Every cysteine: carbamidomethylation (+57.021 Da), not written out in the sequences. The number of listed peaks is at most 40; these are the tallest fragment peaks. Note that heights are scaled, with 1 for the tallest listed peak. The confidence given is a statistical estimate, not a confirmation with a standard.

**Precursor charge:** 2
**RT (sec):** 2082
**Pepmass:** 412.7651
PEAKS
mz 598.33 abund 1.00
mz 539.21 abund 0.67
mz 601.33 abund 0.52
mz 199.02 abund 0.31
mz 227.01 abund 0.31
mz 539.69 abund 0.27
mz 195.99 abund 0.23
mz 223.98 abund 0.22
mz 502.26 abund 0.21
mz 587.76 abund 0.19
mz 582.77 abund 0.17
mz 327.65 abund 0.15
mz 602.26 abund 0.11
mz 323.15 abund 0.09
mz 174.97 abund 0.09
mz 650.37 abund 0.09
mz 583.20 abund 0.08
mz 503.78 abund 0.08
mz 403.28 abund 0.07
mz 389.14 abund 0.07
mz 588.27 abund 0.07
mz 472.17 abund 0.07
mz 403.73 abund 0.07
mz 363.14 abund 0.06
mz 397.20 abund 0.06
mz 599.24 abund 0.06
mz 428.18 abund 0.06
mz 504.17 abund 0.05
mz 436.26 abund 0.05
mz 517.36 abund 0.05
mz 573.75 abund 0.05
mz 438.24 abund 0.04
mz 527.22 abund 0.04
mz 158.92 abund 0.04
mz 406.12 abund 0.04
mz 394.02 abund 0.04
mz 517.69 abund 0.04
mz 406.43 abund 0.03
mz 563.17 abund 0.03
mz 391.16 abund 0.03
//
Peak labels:
- 598.33: y6+
- 199.02: a2+
- 227.01: b2+
- 650.37: a7+
- 397.20: b4+
- 599.24: y6+ isotope
- 428.18: y4+
- 527.22: y5+
- 563.17: b6-H2O+
Proposed sequence: IIAVPSPK
Probability: 90%
Lower-ranked matches: n/a
Molecular formula: C39H69N9O10; Share of listed intensity explained: 33%; Cleavages seen: 3 of 7; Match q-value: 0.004; Precursor neutral mass: 823.516 Da

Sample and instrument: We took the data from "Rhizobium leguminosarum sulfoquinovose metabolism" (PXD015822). Sample from Rhizobium cf. leguminosarum. Experimental condition: material: whole cell lysate; treatment: sulfoquinovose. The protein sample was treated with trypsin for digestion. Fragmentation: CID; instrument: LTQ Orbitrap Elite. MS2 resolution: low (0.5 m/z tolerance).